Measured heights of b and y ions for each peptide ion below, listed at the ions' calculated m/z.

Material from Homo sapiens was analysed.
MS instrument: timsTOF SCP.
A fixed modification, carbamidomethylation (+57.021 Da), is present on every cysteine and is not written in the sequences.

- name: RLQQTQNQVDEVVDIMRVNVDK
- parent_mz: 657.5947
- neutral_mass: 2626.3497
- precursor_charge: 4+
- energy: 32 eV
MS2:
270.192:35.0 (b2)
314.182:36.6 (b5^2)
398.251:59.3 (b3)
435.233:31.3 (b7^2)
475.251:44.4 (y4)
487.776:62.2 (y8^2)
499.262:100.0 (b8^2)
526.310:51.4 (b4)
548.797:19.3 (b9^2)
574.320:19.8 (y5)
594.824:38.3 (y10^2)
627.357:22.2 (b5)
644.358:36.2 (y11^2)
708.879:41.6 (y12^2)
730.421:27.6 (y6)
755.416:48.1 (b6)
766.393:29.2 (y13^2)
815.927:31.3 (y14^2)
861.461:22.2 (y7)
869.459:46.5 (b7)
879.956:47.7 (y15^2)
883.955:50.2 (b15^2)
936.978:39.9 (y16^2)
974.545:35.8 (y8)
997.517:22.2 (b8)

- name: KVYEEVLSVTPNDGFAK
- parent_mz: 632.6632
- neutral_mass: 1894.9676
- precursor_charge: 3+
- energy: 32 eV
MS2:
365.218:28.7 (y3)
374.685:70.5 (y7^2)
391.234:27.2 (b3)
422.240:20.7 (y4)
425.209:37.2 (y8^2)
431.239:43.3 (b7^2)
474.755:34.1 (b8^2)
520.277:47.9 (b4)
537.267:30.3 (y5)
574.814:30.3 (b10^2)
649.319:35.6 (b5)
651.310:33.7 (y6)
748.362:100.0 (y7)
748.388:38.3 (b6)
849.410:48.3 (y8)
861.472:32.2 (b7)
948.479:12.3 (y9)
948.504:33.0 (b8)
1035.510:20.7 (y10)
1047.572:36.0 (b9)

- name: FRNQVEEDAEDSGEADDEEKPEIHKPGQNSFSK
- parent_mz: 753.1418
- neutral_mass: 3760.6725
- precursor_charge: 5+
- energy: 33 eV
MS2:
387.698:100.0 (b6^2)
509.733:85.6 (b8^2)
545.252:70.6 (b9^2)
546.278:70.6 (b4)
645.347:75.8 (b5)
667.286:45.8 (b11^2)
739.313:80.4 (b13^2)
864.421:39.9 (y8)
903.432:13.1 (b7)
985.484:12.4 (y17^2)
1018.459:47.1 (b8)
1042.998:72.6 (y18^2)
1218.539:5.9 (b10)

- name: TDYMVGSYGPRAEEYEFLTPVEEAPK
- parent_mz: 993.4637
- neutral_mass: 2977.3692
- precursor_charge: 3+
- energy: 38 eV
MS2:
315.203:55.1 (y3)
444.245:55.1 (y4)
610.254:77.1 (b5)
769.409:52.7 (y7)
870.457:44.1 (y8)
924.891:100.0 (b16^2)
983.541:57.5 (y9)
998.425:51.2 (b17^2)
1031.510:64.6 (y18^2)
1130.609:73.2 (y10)

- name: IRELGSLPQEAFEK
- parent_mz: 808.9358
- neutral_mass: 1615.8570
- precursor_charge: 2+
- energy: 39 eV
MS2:
423.224:100.0 (y3)
494.261:66.3 (y4)
751.362:77.9 (y6)
769.457:34.9 (b7)
848.415:93.0 (y7)

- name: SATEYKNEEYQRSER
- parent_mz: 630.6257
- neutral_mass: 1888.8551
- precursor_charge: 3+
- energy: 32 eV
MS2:
260.124:35.9 (b3)
338.180:59.1 (y5^2)
389.167:50.5 (b4)
552.230:35.9 (b5)
605.776:70.7 (y9^2)
669.823:34.8 (y10^2)
751.355:100.0 (y11^2)
815.876:53.5 (y12^2)
858.379:47.5 (b14^2)
866.400:51.5 (y13^2)
1052.453:35.4 (b9)

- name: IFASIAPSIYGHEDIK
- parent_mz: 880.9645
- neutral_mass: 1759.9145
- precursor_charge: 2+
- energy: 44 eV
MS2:
261.160:100.0 (b2)
332.197:49.1 (b3)
419.229:55.7 (b4)
532.313:49.7 (b5)
603.350:40.1 (b6)
641.325:54.5 (y5)
698.347:44.9 (y6)
861.410:12.6 (y7)
1158.579:27.0 (y10)
1229.616:15.0 (y11)

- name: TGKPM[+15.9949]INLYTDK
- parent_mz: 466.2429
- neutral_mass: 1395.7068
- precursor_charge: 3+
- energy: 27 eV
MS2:
262.140:57.3 (y2)
287.171:28.9 (b3)
363.187:47.1 (y3)
433.735:28.1 (y7^2)
436.239:32.9 (b8^2)
526.251:32.9 (y4)
531.260:43.9 (b5)
555.779:100.0 (y9^2)
619.826:39.0 (y10^2)
639.335:36.2 (y5)
644.344:32.9 (b6)
648.337:35.4 (y11^2)
753.378:50.0 (y6)
758.387:49.6 (b7)
866.462:23.6 (y7)
871.471:28.5 (b8)
1110.550:30.1 (y9)

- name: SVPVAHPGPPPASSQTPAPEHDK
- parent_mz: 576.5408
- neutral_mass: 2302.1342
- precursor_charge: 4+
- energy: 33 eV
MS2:
397.196:84.7 (y7^2)
399.199:61.8 (y3)
447.719:72.5 (y8^2)
528.241:80.2 (y4)
554.301:64.9 (b12^2)
625.294:100.0 (y5)
696.331:61.1 (y6)
731.352:99.2 (y14^2)
793.384:57.3 (y7)
894.432:63.4 (y8)
1109.522:48.9 (y10)